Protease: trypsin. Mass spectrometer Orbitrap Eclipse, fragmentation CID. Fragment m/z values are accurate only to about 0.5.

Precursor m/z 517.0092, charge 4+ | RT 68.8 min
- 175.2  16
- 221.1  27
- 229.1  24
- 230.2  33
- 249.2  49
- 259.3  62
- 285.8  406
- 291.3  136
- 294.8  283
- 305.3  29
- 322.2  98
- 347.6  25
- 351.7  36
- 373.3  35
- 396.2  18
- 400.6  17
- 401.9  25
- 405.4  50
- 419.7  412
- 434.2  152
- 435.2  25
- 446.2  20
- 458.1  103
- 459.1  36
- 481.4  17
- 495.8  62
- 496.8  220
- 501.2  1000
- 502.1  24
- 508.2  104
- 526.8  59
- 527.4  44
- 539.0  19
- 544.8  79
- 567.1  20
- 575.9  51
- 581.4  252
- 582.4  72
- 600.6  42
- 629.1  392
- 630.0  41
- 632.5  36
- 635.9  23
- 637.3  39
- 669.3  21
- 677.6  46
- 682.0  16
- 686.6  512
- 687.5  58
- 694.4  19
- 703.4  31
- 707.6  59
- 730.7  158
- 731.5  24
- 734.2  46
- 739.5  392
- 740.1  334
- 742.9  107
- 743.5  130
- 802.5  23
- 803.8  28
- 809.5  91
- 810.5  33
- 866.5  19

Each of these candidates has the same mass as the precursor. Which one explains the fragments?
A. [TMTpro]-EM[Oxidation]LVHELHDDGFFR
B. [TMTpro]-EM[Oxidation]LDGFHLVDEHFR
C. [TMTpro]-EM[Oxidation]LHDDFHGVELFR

B fits best.

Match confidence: 99%
Fragment annotation: b2²⁺ (291.3) | y4²⁺ (294.8) | y2 (322.2) | y10³⁺ (419.7) | b1 (434.2) | b1 isotope (435.2) | y11³⁺ or y7²⁺ (458.1) | b7²⁺ (575.9) | b2 (581.4) | b2 isotope (582.4) | y9²⁺ (600.6) | y10²⁺ (629.1) | b8²⁺ (632.5) | y11²⁺ (686.6) | b3 (694.4) | y5 (703.4) | b10-H2O²⁺ (730.7) | b10²⁺ (739.5) | y12²⁺ (742.9) | y6 (802.5) | b4 (809.5) | b4 isotope (810.5) | b5 (866.5)